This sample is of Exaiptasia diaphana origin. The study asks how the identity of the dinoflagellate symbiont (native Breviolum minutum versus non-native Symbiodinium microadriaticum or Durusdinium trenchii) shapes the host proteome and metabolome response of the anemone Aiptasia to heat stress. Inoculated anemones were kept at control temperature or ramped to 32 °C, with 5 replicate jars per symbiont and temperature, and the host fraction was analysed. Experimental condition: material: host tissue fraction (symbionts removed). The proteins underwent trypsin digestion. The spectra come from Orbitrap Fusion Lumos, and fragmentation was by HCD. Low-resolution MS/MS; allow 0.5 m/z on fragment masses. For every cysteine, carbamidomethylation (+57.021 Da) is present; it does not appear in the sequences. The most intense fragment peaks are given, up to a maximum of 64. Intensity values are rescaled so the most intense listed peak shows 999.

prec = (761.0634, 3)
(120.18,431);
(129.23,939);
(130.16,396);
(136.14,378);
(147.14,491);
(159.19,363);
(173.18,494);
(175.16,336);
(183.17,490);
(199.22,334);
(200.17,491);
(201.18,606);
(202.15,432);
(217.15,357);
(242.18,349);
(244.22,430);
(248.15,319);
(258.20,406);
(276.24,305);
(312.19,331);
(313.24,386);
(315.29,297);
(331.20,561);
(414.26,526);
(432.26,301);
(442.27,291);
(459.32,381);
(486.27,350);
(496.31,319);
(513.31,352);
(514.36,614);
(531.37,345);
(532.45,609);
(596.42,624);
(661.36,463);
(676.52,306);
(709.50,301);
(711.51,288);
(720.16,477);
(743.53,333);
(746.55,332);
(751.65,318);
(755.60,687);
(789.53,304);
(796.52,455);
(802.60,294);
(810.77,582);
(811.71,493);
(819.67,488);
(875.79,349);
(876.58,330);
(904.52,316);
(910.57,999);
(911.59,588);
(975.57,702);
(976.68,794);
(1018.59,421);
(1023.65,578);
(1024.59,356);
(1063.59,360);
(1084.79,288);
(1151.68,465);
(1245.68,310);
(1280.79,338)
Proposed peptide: LSESNLQASAEQLNSLHQAIK
Confidence: high, 99%
PTMs: none
Elemental formula: C96H161N29O35
Mass error: -1.1 ppm
Intensity explained: 46%
Backbone bonds with an ion: 18 of 20
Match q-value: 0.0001
Protein match: WH1 domain-containing protein (A0A913XQZ1)
Protein's organism: Exaiptasia diaphana
Neutral mass: 2280.168 Da
Order taken from the database: S4-N5, A19-I20
Ion assignments:
(120.18,431) (?);
(129.23,939) (?);
(130.16,396) (?);
(136.14,378) (?);
(147.14,491) (y1);
(159.19,363) (?);
(173.18,494) (a2);
(175.16,336) (?);
(183.17,490) (b2-H2O);
(199.22,334) (?);
(200.17,491) (?);
(201.18,606) (b2);
(202.15,432) (?);
(217.15,357) (?);
(242.18,349) (?);
(244.22,430) (?);
(248.15,319) (?);
(258.20,406) (?);
(276.24,305) (?);
(312.19,331) (b3-H2O);
(313.24,386) (y3-H2O);
(315.29,297) (?);
(331.20,561) (y3);
(414.26,526) (?);
(432.26,301) (?);
(442.27,291) (y4-NH3);
(459.32,381) (y4);
(486.27,350) (?);
(496.31,319) (?);
(513.31,352) (b5-H2O);
(514.36,614) (?);
(531.37,345) (b5);
(532.45,609) (?);
(596.42,624) (y5);
(661.36,463) (?);
(676.52,306) (y12^2);
(709.50,301) (y6);
(711.51,288) (?);
(720.16,477) (y13^2);
(743.53,333) (b14^2);
(746.55,332) (?);
(751.65,318) (?);
(755.60,687) (y14^2);
(789.53,304) (?);
(796.52,455) (y7);
(802.60,294) (?);
(810.77,582) (?);
(811.71,493) (?);
(819.67,488) (y15^2);
(875.79,349) (?);
(876.58,330) (?);
(904.52,316) (?);
(910.57,999) (y8);
(911.59,588) (y8 isotope);
(975.57,702) (?);
(976.68,794) (y18^2);
(1018.59,421) (?);
(1023.65,578) (y9);
(1024.59,356) (y9 isotope);
(1063.59,360) (?);
(1084.79,288) (y20^2);
(1151.68,465) (y10);
(1245.68,310) (?);
(1280.79,338) (y11)